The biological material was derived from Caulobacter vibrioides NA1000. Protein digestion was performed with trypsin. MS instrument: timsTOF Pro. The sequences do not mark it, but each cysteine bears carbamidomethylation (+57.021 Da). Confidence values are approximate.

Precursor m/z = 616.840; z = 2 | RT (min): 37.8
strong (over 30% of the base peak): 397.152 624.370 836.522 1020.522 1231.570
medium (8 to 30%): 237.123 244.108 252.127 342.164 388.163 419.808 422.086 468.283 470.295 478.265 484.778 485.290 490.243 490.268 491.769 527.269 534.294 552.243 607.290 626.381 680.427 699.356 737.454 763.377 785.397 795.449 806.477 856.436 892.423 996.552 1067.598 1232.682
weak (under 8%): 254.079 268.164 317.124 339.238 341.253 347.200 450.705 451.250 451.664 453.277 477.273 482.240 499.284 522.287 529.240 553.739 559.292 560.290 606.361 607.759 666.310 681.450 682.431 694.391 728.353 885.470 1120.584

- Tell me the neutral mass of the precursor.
  1231.665 Da, found by subtracting 1.00728 from the m/z and multiplying the difference by 2.

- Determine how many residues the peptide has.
  The peptide is 11 residues long.

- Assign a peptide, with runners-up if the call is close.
  IVKEPIGVCAF, confident, 99%

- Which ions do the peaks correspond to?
  1020.522  y9
397.152  y3
836.522  b8
763.377  y7
737.454  b7
892.423  y8
237.123  y2
680.427  b6
470.295  b4
468.283  internal-KEPI
534.294  b10++
388.163  internal-GVCA
490.268  b9-NH3++
996.552  b9
1067.598  b10
560.290  y10++
268.164  internal-PIG
317.124  internal-GVC
341.253  b3

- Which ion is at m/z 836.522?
  m/z: 836.522 | Ion: b8 | Description: the first 8 residues (IVKEPIGV), charge 1+